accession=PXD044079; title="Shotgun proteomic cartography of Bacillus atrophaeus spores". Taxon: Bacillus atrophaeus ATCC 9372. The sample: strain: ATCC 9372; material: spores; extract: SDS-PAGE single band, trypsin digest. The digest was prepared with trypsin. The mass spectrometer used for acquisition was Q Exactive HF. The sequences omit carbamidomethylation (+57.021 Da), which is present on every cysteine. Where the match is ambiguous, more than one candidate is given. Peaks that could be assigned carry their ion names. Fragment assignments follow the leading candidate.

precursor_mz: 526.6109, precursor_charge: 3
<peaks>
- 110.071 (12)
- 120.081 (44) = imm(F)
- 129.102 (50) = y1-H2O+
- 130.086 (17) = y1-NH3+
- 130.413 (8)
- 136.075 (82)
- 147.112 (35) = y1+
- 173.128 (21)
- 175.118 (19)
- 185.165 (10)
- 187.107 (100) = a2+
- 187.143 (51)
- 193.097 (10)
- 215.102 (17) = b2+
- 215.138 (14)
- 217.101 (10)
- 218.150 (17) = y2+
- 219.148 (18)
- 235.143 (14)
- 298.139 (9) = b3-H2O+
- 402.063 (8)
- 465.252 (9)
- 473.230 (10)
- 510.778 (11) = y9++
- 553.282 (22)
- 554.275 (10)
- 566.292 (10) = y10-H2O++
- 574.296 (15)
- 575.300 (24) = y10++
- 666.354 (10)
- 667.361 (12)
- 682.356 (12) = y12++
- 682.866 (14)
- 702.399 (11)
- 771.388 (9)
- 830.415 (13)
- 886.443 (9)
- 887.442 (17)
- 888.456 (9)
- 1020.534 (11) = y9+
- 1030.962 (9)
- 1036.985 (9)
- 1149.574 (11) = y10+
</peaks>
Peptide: DVTIEGNFKVQEAK, high
Mods: none
Calculated mass: 1576.8097 Da
Precursor mass error: +0.7 ppm
Backbone bonds with an ion: 5 of 13
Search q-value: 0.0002
Protein match: Multifunctional fusion protein (secD, A0ABN3ZG29)
Location: 210-223
Species: Bacillus atrophaeus